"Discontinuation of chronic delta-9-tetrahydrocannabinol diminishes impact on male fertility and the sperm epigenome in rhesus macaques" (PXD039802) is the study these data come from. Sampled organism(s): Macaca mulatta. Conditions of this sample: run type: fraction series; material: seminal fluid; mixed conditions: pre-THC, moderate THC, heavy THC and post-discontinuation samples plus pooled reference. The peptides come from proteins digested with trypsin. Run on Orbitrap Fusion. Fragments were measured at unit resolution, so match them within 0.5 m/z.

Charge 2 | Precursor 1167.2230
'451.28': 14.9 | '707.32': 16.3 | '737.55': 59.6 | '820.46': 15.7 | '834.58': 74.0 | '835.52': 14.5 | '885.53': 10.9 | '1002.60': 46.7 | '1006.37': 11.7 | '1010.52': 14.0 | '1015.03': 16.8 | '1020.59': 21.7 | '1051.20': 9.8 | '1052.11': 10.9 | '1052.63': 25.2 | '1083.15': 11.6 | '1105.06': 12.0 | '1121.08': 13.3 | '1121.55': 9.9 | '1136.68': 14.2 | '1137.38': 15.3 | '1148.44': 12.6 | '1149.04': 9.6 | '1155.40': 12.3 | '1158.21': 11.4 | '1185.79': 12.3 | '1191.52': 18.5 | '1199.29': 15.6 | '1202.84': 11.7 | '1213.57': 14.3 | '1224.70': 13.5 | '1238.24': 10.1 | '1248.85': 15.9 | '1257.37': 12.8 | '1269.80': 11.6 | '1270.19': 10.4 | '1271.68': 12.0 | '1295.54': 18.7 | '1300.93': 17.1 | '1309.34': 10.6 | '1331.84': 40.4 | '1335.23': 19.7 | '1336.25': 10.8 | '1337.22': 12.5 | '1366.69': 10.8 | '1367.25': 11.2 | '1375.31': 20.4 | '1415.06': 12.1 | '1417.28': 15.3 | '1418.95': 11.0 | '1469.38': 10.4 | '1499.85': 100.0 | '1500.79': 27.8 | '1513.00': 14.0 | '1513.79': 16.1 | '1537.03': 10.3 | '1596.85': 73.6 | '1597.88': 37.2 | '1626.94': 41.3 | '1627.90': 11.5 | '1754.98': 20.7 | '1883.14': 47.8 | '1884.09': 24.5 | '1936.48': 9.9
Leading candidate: (tmtpro)-PK(tmtpro)PAPLTAEIQQK(tmtpro)
Chance of being right: 95%
Other possibilities: (tmtpro)-K(tmtpro)PPAPLTAEIQQK(tmtpro) [5%]
Molecular formula: C88[13C]21H184N20[15N]6O28
Monoisotopic mass: 2332.4300 Da
Mass error: +0.6 ppm
Explained intensity: 44%
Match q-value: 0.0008
Matched peaks (top candidate): 451.28 y1; 707.32 y3; 820.46 y4; 834.58 b2; 835.52 b2 13C; 1002.60 b4; 1020.59 y6; 1121.55 y7; 1158.21 p-H2O++; 1331.84 y9; 1366.69 b8-H2O; 1499.85 y11; 1500.79 y11 13C; 1513.79 b9; 1626.94 b10; 1627.90 b10 13C; 1754.98 b11; 1883.14 b12; 1884.09 b12 13C